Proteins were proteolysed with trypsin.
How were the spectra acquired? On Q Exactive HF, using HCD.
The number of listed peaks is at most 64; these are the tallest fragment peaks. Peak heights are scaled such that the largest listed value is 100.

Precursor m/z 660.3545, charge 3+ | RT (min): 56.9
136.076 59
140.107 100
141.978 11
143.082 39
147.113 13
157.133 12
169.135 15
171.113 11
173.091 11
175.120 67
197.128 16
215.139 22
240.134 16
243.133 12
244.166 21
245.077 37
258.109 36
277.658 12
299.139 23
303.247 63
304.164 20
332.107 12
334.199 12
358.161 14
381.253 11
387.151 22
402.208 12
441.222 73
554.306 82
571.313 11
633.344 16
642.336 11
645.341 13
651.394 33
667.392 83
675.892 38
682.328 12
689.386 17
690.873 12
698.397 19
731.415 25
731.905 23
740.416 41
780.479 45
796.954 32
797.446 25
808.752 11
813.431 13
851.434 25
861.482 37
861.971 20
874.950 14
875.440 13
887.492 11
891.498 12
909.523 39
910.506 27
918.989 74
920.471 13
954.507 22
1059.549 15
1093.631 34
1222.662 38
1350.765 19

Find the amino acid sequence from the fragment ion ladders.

The precursor is at m/z 660.3545, its charge is 3+, and its neutral mass is 1978.042 Da.

From the C-terminus, the y series, with water plus one proton (19.018) as its origin:
y1 175.120: +156.102 = R
y2 304.164: +129.044 = E
y3 441.222: +137.058 = H
y4 554.306: +113.084 = L/I
y5 667.392: +113.086 = L/I
y6 780.479: +113.087 = L/I
y7 909.523: +129.044 = E
y ion 1093.631: +184.108 = a mass that would fit A + L/I
y ion 1222.662: +129.031 = E
y ion 1350.765: +128.103 = K
Gap from the last y ion to MH+: 628.28 = an unresolved gap

Beginning at a proton (1.007), read the b ions from the N-terminus:
b2 143.082: +142.075 = maybe A + A
b3 258.109: +115.027 = D
b4 387.151: +129.042 = E

From b 387.151, y 1350.765 and the neutral mass: 242.14 = a mass that would fit E + L/I, or K + N

These steps get as far as [gap 142.075]DE[gap 242.14]KE[gap 184.108]ELLLHER, leaving the gaps open. Each L may be isoleucine.

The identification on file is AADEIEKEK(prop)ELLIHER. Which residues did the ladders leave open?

- AA: calculated 142.074, observed 142.075
- IE: calculated 242.127, observed 242.14
- K(prop): calculated 184.121, observed 184.108
The peptide's calculated mass is 1978.037 Da.

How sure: 85%
Competing matches: AADEIEK(prop)EKELLIHER, probability 5%
Marked peaks under the best match: {"175.120": "y1", "304.164": "y2", "441.222": "y3", "554.306": "y4", "277.658": "y4^2+", "667.392": "y5", "334.199": "y5^2+", "780.479": "y6", "909.523": "y7", "1093.631": "y8", "1222.662": "y9", "1350.765": "y10", "675.892": "y10^2+", "740.416": "y11^2+", "796.954": "y12^2+", "861.482": "y13^2+", "918.989": "y14^2+", "954.507": "y15^2+", "143.082": "b2", "258.109": "b3", "387.151": "b4", "891.498": "y7-H2O", "731.415": "y11-H2O^2+", "731.905": "y11-NH3^2+", "215.139": "internal EI-CO", "243.133": "internal EI", "245.077": "internal DE", "358.161": "internal DEI", "571.313": "internal EKEK(prop)"}